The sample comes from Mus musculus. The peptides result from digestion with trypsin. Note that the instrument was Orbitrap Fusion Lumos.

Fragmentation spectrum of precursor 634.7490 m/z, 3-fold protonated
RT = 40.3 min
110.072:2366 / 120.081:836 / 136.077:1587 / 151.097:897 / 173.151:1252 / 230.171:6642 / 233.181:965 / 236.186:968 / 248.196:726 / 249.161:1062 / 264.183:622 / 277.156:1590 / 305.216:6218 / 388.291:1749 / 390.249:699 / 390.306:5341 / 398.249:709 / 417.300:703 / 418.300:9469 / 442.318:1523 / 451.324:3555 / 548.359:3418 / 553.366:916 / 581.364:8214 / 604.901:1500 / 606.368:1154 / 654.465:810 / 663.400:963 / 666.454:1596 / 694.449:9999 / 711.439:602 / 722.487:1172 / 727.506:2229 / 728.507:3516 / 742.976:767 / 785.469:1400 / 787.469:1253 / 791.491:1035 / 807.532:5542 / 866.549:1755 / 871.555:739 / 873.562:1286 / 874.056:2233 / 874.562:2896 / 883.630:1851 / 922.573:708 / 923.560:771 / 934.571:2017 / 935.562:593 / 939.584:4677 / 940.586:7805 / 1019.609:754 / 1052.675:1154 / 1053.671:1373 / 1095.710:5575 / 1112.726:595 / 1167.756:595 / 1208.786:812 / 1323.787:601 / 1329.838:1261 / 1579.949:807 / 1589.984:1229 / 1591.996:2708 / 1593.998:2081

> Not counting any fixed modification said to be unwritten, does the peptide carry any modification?
Yes; a TMTpro tag on the N-terminus, a TMTpro tag on K7 and a TMTpro tag on K8.

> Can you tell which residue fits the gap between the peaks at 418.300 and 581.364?
Peak-to-peak difference 163.064; matches tyrosine (Y), residue mass 163.063.

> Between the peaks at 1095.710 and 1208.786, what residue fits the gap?
Gap 113.076: leucine or isoleucine (L/I), residue mass 113.084.

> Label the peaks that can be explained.
y1 = 451.324; y2 = 883.630; y2^2 = 442.318; y4 = 1095.710; y4^2 = 548.359; y5 = 1208.786; y5^2 = 604.901; y7^2 = 742.976; b1 = 418.300; b2 = 581.364; b3 = 694.449; b4 = 807.532; b6 = 1019.609; a1 = 390.306; a2 = 553.366; a3 = 666.454; internal-YL-28 = 249.161; internal-YL = 277.156; Y immonium = 136.077; intact tag = 305.216

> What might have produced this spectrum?
1. (+304.21)-IYLLPDK(+304.21)K(+304.21) (99%)

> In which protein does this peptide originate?
Synaptotagmin-7 (Syt7, Q9R0N7), residues 177 to 184.

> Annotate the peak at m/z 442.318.
Assignment for m/z 442.318: y2^2, i.e. the last 2 residues (KK), charge 2+.

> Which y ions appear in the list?
y1, y2, y4, y5 and y7.

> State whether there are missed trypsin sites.
1 missed, following K7.